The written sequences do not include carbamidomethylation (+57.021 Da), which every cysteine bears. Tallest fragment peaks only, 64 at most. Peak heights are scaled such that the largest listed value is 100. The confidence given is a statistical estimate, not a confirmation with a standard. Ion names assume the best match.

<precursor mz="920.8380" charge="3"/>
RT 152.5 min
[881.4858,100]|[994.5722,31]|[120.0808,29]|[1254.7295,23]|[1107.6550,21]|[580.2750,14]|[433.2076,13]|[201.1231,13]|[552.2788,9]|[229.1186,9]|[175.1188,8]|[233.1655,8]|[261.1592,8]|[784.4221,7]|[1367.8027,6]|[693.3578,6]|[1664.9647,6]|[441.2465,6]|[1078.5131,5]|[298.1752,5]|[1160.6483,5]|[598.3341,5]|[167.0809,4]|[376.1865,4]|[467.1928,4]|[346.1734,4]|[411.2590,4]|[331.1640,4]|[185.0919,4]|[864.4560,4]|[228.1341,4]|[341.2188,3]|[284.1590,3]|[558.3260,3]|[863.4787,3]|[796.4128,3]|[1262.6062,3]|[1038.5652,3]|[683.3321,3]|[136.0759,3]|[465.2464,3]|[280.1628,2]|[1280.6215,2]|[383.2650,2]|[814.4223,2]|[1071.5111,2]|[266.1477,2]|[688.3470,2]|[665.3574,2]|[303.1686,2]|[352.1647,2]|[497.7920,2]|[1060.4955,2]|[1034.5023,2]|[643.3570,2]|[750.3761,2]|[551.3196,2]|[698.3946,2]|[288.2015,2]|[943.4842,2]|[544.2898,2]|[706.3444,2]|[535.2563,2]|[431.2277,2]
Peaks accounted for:
y1 +R: 175.1188
y2 +L: 288.2015
y4 +FY: 598.3341
y6 +SV: 784.4221
y7 +P: 881.4858
y7^2: 441.2465
y8 +L: 994.5722
y8^2: 497.7920
y9 +I: 1107.6550
y10 +F: 1254.7295
y11 +I: 1367.8027
y14 +PSL: 1664.9647
b2 +DI: 229.1186
b3 +F: 376.1865
b4 +G: 433.2076
b5 +F: 580.2750
b6 +I: 693.3578
b7 +G: 750.3761
b13: 1280.6215
y7-H2O: 863.4787
y7-NH3: 864.4560
b11-H2O: 1078.5131
b13-H2O: 1262.6062
a2: 201.1231
a5: 552.2788
int PS-H2O: 167.0809
int PS: 185.0919
int IF-CO: 233.1655
int IF: 261.1592
int PSV-H2O: 266.1477
int PSL-H2O: 280.1628
int PSV: 284.1590
int PSL: 298.1752
int FGF: 352.1647
int PSLI: 411.2590
int PSVF: 431.2277
int IFGF: 465.2464
int PSLIF: 558.3260
imm(F): 120.0808
imm(Y): 136.0759
Sequences that fit: {"DIFGFIGSTSAPSLIFILPSVFYLR": 0.99}
Formula: C135H202N28O34 | Monoisotopic mass: 2759.4938 Da | Precursor error: -0.6 ppm | Matched intensity: 86% | Backbone bonds with an ion: 17 of 24 | Taxon: Mus musculus

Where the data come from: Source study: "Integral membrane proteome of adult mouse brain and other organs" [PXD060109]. The sample was obtained from Mus musculus. Conditions of this sample: genotype: wild type; material: spleen; extract: integral membrane fraction (carbonate-extracted); time: adult. Protein cleavage by trypsin.